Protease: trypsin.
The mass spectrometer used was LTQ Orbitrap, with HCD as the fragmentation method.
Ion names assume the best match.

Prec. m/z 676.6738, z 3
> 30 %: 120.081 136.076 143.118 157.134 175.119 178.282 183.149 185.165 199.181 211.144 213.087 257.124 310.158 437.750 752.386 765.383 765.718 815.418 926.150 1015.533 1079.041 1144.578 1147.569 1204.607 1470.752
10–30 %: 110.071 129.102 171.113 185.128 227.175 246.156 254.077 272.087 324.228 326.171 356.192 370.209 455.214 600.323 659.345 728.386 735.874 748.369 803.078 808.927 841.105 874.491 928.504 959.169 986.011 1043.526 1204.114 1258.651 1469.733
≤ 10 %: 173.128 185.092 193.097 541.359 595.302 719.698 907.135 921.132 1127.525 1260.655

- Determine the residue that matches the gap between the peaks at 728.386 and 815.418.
  Between the peaks lies a gap of 87.032, matching serine (S), for which the residue mass is 87.032.

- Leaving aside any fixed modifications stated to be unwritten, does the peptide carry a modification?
  Yes, the peptide has biotinylation on K15.

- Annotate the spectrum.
  143.118  a2
815.418  y5
175.119  y1
1015.533  y7
1144.578  y8
600.323  y3
171.113  b2
246.156  y2
728.386  y4
455.214  int(PDIE)
1469.733  y11
326.171  int(PDI)
928.504  y6

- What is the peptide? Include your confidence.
  1) GIDSSVPDIESLSQK(+226.08)AR - probable, 90%